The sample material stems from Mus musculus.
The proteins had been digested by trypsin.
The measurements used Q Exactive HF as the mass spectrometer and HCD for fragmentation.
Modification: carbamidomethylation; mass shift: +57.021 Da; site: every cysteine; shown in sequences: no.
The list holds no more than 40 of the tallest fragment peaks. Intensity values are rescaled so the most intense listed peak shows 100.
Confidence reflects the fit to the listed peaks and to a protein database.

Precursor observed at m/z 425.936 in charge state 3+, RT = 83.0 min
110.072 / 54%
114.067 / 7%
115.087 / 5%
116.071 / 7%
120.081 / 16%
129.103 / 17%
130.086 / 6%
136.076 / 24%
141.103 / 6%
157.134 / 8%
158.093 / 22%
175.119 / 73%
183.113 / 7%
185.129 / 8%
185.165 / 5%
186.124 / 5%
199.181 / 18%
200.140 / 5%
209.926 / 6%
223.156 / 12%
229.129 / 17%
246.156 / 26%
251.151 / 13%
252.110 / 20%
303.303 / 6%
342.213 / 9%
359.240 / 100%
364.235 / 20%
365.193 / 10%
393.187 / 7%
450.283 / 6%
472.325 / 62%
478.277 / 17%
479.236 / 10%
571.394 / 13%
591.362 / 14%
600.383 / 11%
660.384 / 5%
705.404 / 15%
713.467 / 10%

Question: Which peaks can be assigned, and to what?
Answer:
359.24 y3
175.12 y1
472.33 y4
110.07 immonium H
246.16 y2
158.09 y1-NH3
364.24 b3
252.11 internal-HN
199.18 a2
478.28 b4
229.13 y2-NH3
705.40 b6
591.36 b5
251.15 internal-IH
571.39 y5
223.16 internal-IH-CO
365.19 internal-IHN
479.24 internal-HNLN
342.21 y3-NH3
185.13 internal-LA
157.13 internal-LA-CO
450.28 a4

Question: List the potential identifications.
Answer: LIHNLNVILAR
P(correct): 0.99

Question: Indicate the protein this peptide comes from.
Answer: Alpha-2-macroglobulin receptor-associated protein (Lrpap1, P55302), residues 114 to 124.

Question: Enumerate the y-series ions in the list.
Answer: y1, y2, y3, y4 and y5.